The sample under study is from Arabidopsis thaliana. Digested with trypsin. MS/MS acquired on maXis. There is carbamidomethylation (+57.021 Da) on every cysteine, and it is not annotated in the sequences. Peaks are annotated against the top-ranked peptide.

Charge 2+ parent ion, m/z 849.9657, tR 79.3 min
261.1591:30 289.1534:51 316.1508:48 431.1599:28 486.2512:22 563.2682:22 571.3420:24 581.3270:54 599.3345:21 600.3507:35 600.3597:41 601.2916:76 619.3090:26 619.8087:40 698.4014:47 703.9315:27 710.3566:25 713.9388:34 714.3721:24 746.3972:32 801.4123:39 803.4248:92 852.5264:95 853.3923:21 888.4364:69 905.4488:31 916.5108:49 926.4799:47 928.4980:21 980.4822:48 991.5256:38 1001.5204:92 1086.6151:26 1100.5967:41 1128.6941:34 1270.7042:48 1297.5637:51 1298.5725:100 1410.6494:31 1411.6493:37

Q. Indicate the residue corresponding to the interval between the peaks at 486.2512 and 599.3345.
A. The gap amounts to 113.0833; the matching residue is leucine or isoleucine (L/I) at residue mass 113.0841.

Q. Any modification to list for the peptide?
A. No, nothing to report.

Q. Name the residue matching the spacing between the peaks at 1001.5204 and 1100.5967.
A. Subtraction gives 99.0763, which matches the residue mass of valine (V) (99.0684).

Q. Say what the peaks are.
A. y5 = 601.2916 | y6 +L = 714.3721 | y7 +S = 801.4123 | y8 +S = 888.4364 | y9 +L = 1001.5204 | y10 +V = 1100.5967 | y12 +GL = 1270.7042 | b3 +DSI = 316.1508 | b5 +LG = 486.2512 | b6 +L = 599.3345 | b7 +V = 698.4014 | b6-H2O = 581.3270 | a6 = 571.3420

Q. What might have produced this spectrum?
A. DSILGLVLSSLPEEAR
Assignment confidence: near certain
Not ruled out: n/a

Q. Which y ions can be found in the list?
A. y5, y6, y7, y8, y9, y10 and y12.